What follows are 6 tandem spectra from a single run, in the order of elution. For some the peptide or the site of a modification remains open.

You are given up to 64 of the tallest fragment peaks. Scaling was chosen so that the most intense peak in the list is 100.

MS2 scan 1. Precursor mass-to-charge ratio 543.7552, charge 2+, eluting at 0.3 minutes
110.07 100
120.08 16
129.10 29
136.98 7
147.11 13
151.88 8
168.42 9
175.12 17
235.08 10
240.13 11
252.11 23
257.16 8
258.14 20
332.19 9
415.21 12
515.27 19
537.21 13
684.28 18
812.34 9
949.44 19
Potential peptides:
#1 HNNNGFQQK (95%)
Explained peaks:
m/z 110.07: H immonium
m/z 120.08: F immonium
m/z 129.10: y1-H2O
m/z 147.11: y1
m/z 235.08: b2-NH3
m/z 252.11: b2
m/z 257.16: y2-H2O
m/z 258.14: y2-NH3
m/z 537.21: b5
m/z 684.28: b6
m/z 812.34: b7
m/z 949.44: y8

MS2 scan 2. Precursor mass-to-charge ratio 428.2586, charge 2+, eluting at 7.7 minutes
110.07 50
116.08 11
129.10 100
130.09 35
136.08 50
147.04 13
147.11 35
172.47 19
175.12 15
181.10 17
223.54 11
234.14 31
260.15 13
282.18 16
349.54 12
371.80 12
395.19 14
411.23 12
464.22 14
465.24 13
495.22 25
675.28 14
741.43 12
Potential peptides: unidentified

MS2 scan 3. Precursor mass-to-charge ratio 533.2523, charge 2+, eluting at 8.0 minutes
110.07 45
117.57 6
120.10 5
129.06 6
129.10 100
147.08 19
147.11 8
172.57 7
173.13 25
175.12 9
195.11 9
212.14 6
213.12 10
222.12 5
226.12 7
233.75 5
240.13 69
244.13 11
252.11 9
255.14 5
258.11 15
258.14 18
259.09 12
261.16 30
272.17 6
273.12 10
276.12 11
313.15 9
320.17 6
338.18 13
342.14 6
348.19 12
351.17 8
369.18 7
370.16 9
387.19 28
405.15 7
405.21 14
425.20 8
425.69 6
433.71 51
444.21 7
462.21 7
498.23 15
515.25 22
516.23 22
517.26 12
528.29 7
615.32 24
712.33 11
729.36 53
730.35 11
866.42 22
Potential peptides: not identified

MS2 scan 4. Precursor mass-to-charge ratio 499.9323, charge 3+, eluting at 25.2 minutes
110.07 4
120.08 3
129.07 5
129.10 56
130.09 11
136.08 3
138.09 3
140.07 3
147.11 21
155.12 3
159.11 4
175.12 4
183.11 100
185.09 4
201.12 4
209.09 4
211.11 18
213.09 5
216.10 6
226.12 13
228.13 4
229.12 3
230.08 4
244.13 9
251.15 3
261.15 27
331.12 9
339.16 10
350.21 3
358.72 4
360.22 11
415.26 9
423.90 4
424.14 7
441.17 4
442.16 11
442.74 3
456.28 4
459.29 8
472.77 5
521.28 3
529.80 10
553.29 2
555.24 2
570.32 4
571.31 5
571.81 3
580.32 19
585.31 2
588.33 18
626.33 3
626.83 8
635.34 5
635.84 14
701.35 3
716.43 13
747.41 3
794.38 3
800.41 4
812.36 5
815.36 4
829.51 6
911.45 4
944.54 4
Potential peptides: unassigned

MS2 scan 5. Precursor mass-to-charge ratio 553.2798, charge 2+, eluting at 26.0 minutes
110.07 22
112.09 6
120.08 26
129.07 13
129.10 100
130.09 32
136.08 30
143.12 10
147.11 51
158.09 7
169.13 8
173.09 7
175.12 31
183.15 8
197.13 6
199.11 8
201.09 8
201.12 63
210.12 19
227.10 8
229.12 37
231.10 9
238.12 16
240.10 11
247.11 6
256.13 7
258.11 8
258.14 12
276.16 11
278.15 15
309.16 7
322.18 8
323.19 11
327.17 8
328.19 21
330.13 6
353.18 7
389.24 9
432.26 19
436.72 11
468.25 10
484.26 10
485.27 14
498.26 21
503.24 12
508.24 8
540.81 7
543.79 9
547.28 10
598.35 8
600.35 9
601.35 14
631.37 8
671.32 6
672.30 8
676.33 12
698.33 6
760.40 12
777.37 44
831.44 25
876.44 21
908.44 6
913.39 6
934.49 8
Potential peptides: no reliable match

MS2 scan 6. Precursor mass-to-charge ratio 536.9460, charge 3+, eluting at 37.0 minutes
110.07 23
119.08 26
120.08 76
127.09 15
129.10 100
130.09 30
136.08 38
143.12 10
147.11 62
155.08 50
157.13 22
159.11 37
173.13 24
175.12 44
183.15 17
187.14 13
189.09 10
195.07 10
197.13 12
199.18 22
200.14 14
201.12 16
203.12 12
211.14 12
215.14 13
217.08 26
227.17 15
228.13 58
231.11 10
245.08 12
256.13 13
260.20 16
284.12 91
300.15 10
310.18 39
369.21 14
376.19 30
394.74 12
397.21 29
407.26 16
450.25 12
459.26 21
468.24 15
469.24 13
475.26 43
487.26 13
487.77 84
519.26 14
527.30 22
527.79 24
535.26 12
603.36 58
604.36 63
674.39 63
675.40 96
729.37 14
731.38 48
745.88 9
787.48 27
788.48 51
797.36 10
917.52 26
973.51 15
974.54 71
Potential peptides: no peptide assigned

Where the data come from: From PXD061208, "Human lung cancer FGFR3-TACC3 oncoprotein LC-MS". The analysed material came from Homo sapiens. Sample details: strain: A549; material: cell lysate immunoprecipitate; genotype: FGFR3 overexpression; extract: anti-FLAG immunoprecipitation. Digested with trypsin. Instrument used: Orbitrap Exploris 480. Fragmentation used: HCD.